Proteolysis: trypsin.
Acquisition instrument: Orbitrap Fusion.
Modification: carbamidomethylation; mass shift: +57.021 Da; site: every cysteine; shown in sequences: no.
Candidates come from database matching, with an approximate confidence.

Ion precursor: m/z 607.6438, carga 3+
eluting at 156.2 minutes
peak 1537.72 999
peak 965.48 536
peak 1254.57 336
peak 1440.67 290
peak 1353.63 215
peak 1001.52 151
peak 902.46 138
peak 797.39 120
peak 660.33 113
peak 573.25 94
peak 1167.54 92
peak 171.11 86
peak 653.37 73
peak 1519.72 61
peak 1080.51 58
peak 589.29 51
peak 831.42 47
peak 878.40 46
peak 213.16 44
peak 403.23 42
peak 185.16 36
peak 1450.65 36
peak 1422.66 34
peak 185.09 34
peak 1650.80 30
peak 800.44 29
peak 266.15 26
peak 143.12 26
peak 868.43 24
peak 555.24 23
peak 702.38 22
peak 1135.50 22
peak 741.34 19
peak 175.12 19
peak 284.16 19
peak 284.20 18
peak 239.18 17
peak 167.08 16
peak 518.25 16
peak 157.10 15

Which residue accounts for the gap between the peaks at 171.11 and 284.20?
A difference of 113.09 is observed; it matches leucine or isoleucine (L/I), residue mass 113.08.

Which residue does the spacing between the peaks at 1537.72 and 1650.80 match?
The observed gap, 113.08, agrees with the residue mass of leucine or isoleucine (L/I), 113.08.

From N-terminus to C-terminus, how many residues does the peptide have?
It contains 18 residues.

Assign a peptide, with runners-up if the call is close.
* VAIPSVSSDPAHAADVER (secure)

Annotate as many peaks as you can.
y1 (175.12), y3 (403.23), y5 (589.29), y6 (660.33), y7 (797.39), y8 (868.43), y9 (965.48), y10 (1080.51), y11 (1167.54), y12 (1254.57), y13 (1353.63), y14 (1440.67), y15 (1537.72), y16 (1650.80), b2 (171.11), b3 (284.20), y14-H2O (1422.66), y15-H2O (1519.72), a2 (143.12), int(PS-CO) (157.10), int(PS-H2O) (167.08), int(PS) (185.09), int(PSV-H2O) (266.15), int(PSV) (284.16), int(PSVSSD) (573.25)

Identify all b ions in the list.
b2 and b3.

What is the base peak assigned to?
The peak at m/z 1537.72 comes from y15, that is, the last 15 residues (PSVSSDPAHAADVER), charge 1+.

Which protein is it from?
Dipeptidase (CYJ22_04430, A0A2I1I0K9), residues 20 to 37 (not unique: other genes encoding it, 2).

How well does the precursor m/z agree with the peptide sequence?
theoretical_mz=607.6428; error=+1.7 ppm.